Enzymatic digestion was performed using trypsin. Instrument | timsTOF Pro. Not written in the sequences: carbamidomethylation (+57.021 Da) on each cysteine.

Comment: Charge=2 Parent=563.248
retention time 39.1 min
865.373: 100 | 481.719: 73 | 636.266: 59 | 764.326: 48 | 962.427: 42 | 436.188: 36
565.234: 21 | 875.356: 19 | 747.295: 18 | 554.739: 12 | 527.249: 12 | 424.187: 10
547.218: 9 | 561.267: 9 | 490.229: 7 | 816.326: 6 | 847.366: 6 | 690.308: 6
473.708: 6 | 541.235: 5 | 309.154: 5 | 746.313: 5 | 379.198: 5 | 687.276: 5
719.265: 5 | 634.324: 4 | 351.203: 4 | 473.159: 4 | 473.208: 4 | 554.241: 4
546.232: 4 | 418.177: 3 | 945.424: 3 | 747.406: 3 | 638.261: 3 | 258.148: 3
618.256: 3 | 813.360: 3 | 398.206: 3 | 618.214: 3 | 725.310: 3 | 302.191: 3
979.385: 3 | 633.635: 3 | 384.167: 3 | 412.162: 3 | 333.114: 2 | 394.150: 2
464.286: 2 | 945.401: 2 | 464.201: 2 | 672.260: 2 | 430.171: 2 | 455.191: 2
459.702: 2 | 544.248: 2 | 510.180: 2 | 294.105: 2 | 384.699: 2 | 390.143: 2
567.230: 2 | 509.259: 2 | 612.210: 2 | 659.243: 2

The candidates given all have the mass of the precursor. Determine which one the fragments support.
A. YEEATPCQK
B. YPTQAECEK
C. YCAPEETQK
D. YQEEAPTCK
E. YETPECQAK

Candidate B. Totals of matched b and y ions: 3 for A, 11 for B, 3 for C, 3 for D and 3 for E.

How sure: 99%
Fragment matches:
- 865.37: y7
- 481.72: y8^2
- 636.27: y5
- 764.33: y6
- 962.43: y8
- 436.19: y3
- 565.23: y4
- 747.30: y6-NH3
- 554.74: precursor-NH3^2
- 527.25: int(PTQAE)
- 424.19: y7-H2O^2
- 547.22: y4-H2O
- 561.27: b5
- 490.23: b4
- 847.37: y7-H2O
- 690.31: b6
- 746.31: y6-H2O
- 687.28: int(PTQAEC)
- 473.21: b4-NH3
- 554.24: precursor-H2O^2
- 418.18: y3-H2O
- 258.15: y2-H2O
- 618.26: y5-H2O
- 398.21: int(PTQA)
- 979.39: b8
- 945.40: y8-NH3
- 544.25: b5-NH3